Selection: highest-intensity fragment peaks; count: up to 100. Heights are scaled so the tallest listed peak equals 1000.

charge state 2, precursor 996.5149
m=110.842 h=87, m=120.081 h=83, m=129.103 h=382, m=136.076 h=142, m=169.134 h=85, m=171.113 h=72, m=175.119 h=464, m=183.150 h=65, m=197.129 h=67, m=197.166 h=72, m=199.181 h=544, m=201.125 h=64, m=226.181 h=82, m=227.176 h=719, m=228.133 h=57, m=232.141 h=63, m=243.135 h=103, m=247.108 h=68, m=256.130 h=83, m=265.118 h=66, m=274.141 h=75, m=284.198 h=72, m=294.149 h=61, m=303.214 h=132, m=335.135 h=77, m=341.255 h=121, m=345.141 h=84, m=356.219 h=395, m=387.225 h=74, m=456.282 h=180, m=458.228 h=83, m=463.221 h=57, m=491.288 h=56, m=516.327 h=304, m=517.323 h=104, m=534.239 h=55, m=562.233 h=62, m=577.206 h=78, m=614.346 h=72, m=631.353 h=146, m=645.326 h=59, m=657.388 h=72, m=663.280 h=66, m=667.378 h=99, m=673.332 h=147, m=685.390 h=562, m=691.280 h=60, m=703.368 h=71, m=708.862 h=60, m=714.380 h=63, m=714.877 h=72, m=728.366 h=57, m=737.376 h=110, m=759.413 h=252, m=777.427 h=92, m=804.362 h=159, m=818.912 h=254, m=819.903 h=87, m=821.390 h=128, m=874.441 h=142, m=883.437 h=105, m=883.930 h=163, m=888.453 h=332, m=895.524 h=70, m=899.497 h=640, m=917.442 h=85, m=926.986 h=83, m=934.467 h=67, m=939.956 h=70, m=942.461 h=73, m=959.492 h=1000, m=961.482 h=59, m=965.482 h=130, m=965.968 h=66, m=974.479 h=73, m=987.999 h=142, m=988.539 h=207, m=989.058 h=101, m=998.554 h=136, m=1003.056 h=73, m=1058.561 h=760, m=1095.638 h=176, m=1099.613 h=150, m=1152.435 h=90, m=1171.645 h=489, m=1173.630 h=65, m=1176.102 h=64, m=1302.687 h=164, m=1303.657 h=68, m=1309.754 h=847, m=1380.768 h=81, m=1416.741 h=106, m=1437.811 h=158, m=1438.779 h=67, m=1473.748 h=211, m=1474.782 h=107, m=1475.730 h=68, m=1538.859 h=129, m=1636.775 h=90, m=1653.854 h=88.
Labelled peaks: 175.119 y1 +R; 303.214 y2 +K; 516.327 y4 +NV; 631.353 y5 +D; 759.413 y6 +Q; 888.453 y7 +E; 959.492 y8 +A; 1058.561 y9 +V; 1171.645 y10 +L; 1302.687 y11 +M; 1416.741 y12 +N; 708.862 y12(2+); 1473.748 y13 +G; 737.376 y13(2+); 818.912 y14(2+) +Y; 883.437 y15(2+) +E; 227.176 b2 +LL; 356.219 b3 +E; 821.390 b7; 934.467 b8 +L; 942.461 y8-NH3; 728.366 y13-H2O(2+); 804.362 b7-NH3; 917.442 b8-NH3; 199.181 a2; 987.999 precursor-NH3(2+); 171.113 internal VA; 243.135 internal LE; 284.198 internal LVA; 335.135 internal YGN; 463.221 internal LEYG; 136.076 immonium Y
Plausible peptides:
1. LLEYGNMLVAEQDNVKR 99%
Elemental formula: C86H142N24O28S
Calculated monoisotopic mass: 1991.0146 Da
Error: +0.3 ppm
Share of listed intensity explained: 49%
Bond coverage: 14 of 16
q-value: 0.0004
Order not fixed by the main ion series: N14-V15

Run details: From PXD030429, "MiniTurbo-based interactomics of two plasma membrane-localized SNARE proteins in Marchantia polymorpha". Source species: Marchantia polymorpha. Proteolysis was carried out with trypsin. Instrument used: Q Exactive. Fragmentation used: HCD.